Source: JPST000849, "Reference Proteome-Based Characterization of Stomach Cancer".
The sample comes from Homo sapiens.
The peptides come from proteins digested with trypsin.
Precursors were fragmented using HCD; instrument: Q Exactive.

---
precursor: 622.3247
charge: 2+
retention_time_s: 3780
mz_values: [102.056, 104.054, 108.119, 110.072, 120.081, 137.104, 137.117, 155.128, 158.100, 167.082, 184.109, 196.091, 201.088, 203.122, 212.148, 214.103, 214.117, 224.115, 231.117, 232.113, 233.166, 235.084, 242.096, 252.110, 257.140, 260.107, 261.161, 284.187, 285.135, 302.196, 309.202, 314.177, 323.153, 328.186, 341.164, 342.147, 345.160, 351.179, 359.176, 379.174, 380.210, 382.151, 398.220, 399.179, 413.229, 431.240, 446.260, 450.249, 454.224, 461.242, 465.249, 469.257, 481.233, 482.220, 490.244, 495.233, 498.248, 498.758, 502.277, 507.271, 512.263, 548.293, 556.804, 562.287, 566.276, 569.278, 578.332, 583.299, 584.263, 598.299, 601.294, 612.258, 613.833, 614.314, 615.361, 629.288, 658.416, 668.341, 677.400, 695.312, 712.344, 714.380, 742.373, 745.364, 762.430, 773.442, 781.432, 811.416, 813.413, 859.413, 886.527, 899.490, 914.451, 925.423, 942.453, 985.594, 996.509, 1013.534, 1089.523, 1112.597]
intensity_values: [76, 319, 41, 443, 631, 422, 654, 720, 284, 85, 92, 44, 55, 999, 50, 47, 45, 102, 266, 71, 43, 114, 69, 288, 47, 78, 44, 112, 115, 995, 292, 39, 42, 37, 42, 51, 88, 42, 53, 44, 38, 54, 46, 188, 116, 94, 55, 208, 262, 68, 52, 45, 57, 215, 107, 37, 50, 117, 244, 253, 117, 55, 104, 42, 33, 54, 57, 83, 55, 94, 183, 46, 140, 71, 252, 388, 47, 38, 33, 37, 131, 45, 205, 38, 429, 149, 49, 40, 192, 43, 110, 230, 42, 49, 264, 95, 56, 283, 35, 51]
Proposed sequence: MVNHFIAEFK[Label:13C(6)15N(2)]
Confidence: near certain
Other contenders: -
Modified residues: a heavy SILAC label on K10
Monoisotopic mass: 1242.6311 Da
Precursor mass error: +3.0 ppm
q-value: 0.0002
Observed mass: 1242.635 Da
Residues the ladder does not order: none
Interpreted peaks:
102.056 → immonium E
104.054 → immonium M
110.072 → immonium H
120.081 → immonium F
137.117 → y1-18
155.128 → y1
201.088 → int. AE
203.122 → a2
224.115 → int. NH-28
231.117 → b2
233.166 → int. FI-28
252.110 → int. NH
257.140 → int. HF-28
261.161 → int. FI
284.187 → y2-18
285.135 → int. HF
302.196 → y2
345.160 → b3
351.179 → int. VNH
398.220 → int. HFI
399.179 → int. NHF
413.229 → y3-18
431.240 → y3
450.249 → y7^2
454.224 → a4
461.242 → int. FIAE
469.257 → int. HFIA
482.220 → b4
498.248 → int. VNHF
498.758 → y8-17^2
502.277 → y4
507.271 → y8^2
512.263 → int. NHFI
548.293 → y9-17^2
556.804 → y9^2
601.294 → a5
612.258 → b5-17
615.361 → y5
629.288 → b5
714.380 → a6
742.373 → b6
762.430 → y6
813.413 → b7
899.490 → y7
925.423 → b8-17
942.453 → b8
996.509 → y8-17
1013.534 → y8
1089.523 → b9
1112.597 → y9